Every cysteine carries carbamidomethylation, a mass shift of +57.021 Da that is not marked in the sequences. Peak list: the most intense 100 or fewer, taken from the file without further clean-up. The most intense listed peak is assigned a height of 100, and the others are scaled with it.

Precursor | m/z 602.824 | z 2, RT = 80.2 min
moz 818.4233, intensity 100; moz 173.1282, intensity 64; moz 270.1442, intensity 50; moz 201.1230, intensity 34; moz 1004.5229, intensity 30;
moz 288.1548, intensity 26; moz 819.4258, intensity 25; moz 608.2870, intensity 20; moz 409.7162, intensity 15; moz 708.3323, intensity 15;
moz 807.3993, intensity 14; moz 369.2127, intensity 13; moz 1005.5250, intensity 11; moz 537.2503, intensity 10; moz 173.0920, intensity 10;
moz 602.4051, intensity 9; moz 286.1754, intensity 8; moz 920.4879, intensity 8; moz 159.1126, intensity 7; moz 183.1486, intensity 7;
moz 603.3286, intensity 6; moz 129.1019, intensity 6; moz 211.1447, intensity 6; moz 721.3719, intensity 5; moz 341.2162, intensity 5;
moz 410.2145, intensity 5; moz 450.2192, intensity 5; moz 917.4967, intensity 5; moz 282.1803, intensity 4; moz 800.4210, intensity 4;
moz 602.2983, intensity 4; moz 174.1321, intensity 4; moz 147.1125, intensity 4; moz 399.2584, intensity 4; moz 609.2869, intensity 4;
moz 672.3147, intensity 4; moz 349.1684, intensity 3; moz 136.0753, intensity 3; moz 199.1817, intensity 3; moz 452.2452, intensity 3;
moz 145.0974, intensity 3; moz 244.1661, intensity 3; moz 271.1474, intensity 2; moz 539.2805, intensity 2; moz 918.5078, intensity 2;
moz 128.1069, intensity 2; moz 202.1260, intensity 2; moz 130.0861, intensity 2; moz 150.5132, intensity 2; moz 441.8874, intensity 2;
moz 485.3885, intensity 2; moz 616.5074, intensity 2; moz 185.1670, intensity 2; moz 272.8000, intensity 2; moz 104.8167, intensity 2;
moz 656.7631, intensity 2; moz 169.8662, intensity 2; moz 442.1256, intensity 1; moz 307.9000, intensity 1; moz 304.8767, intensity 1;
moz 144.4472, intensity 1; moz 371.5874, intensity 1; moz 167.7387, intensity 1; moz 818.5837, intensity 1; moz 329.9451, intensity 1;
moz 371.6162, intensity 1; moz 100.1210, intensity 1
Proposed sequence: SISVPIASTSDK, 99%
Modified residues: none
Chemical formula: C51H89N13O20
Bond coverage: 9 of 11
Protein match: Perilipin-1 (PLIN1, O60240)
Location: 130-141
Species: Homo sapiens
Observed mass: 1203.633 Da
Fragment assignments: {"129.10": "y1-H2O", "130.09": "y1-NH3", "147.11": "y1", "173.13": "a2", "174.13": "a2 isotope", "183.15": "internal PI-CO", "201.12": "b2", "202.13": "b2 isotope", "211.14": "internal PI", "270.14": "b3-H2O", "271.15": "b3-H2O isotope", "282.18": "internal PIA", "288.15": "b3", "349.17": "y3", "369.21": "b4-H2O", "409.72": "y8++", "410.21": "y8++ isotope", "450.22": "y4", "537.25": "y5", "608.29": "y6", "609.29": "y6 isotope", "721.37": "y7", "800.42": "y8-H2O", "818.42": "y8", "819.43": "y8 isotope", "917.50": "y9", "918.51": "y9 isotope", "1004.52": "y10", "1005.53": "y10 isotope"}

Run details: The sample was taken from Homo sapiens. Method used for fragmentation: HCD.